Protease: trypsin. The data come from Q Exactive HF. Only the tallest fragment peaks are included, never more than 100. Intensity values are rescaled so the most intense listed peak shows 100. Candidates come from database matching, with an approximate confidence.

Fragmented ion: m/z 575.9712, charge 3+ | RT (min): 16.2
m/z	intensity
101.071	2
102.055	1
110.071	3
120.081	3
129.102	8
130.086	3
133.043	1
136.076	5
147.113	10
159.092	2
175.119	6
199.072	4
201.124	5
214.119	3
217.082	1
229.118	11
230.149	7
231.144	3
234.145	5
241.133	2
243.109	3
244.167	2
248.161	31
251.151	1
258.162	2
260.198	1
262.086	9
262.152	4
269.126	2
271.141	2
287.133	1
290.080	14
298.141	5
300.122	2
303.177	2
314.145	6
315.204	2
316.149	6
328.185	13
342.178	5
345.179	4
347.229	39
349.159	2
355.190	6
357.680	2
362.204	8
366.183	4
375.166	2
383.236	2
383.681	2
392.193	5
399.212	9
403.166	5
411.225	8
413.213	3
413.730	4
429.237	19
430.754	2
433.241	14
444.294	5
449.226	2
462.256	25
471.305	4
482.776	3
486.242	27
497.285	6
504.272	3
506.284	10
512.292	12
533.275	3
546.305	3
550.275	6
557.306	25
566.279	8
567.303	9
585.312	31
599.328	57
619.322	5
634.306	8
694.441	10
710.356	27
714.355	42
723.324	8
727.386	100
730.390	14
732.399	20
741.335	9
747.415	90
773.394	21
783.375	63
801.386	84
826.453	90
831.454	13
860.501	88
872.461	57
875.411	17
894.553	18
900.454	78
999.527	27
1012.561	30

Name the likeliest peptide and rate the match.
RQSNVESVVQSLHSR
Chance of being right: 0.99

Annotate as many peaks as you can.
101.07  immonium Q
102.06  immonium E
110.07  immonium H
175.12  y1
199.07  internal-ES-H2O
201.12  internal-SL
214.12  internal-NV
217.08  internal-ES
229.12  internal-VE
251.15  internal-LH
262.15  y2
298.14  internal-VES-H2O
316.15  internal-VES
355.19  y6-H2O(2+)
357.68  b6(2+)
392.19  b7-H2O(2+)
399.21  y3
413.73  y7(2+)
486.24  b4
512.29  y4
567.30  b5-H2O
585.31  b5
599.33  y5
710.36  y6-NH3
714.36  b6
727.39  y6
773.39  a7
783.38  b7-H2O
801.39  b7
826.45  y7
872.46  a8
900.45  b8
999.53  b9
1012.56  y9

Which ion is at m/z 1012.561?
m/z 1012.561: y9, the last 9 residues (SVVQSLHSR), charge 1+.

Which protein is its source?
Uncharacterized protein (PPAR00522_LOCUS4464, A0A7S0UTQ1, Polytomella parva), residues 50 to 64.

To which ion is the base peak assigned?
m/z 727.386 corresponds to y6, i.e. the last 6 residues (QSLHSR), charge 1+.

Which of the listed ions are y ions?
y1, y2, y3, y4, y5, y6, y7 and y9.